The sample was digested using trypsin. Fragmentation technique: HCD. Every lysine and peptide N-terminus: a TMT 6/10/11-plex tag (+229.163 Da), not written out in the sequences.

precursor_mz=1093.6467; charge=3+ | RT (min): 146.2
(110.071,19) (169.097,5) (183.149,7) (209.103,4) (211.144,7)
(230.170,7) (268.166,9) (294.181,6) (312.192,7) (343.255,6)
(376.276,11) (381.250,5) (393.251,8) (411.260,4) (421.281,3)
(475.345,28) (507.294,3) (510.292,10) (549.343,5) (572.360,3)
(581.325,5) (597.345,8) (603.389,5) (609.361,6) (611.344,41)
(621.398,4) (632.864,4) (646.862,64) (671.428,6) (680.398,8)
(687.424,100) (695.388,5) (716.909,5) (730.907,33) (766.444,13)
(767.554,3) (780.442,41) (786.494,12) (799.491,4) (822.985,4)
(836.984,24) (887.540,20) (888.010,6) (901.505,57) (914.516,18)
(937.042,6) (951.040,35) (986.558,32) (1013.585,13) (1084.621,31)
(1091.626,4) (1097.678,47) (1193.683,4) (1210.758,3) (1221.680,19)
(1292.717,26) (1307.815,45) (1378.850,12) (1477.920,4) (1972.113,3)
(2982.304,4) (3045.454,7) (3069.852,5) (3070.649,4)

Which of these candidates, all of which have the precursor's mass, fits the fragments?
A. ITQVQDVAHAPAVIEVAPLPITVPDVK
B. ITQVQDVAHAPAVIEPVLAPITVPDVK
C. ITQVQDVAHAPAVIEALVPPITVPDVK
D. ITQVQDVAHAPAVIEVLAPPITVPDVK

Chosen: A (ITQVQDVAHAPAVIEVAPLPITVPDVK). b and y ions matched: 31 for A, 25 for B, 25 for C and 27 for D.

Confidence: very high, 99%
Assigned peaks: 687.424 = y4 | 646.862 = b10++ | 901.505 = b15++ | 1097.678 = y8 | 1307.815 = y10 | 780.442 = b13++ | 611.344 = b9++ | 951.040 = b16++ | 730.907 = b12++ | 986.558 = b17++ | 1084.621 = b8 | 475.345 = y2 | 1292.717 = b10 | 836.984 = b14++ | 887.540 = y6 | 110.071 = immonium H | 1221.680 = b9 | 914.516 = b6 | 1013.585 = b7 | 1378.850 = y11 | 786.494 = y5 | 376.276 = y1 | 510.292 = internal-PAVIE | 268.166 = internal-PAV | 211.144 = internal-PL | 312.192 = internal-PIT | 183.149 = internal-PL-CO | 230.170 = intact tag | 294.181 = internal-PIT-H2O | 671.428 = b4 | 609.361 = internal-PAVIEV | 343.255 = b1 | 549.343 = y8++ | 695.388 = b11++ | 169.097 = internal-AP | 381.250 = internal-PAVI | 411.260 = internal-PITV | 1193.683 = a9 | 799.491 = b5 | 621.398 = internal-PLPITV | 209.103 = internal-AH | 1091.626 = b19++ | 1477.920 = y12 | 1210.758 = y9 | 421.281 = internal-PLPI | 1972.113 = b17 | 572.360 = b3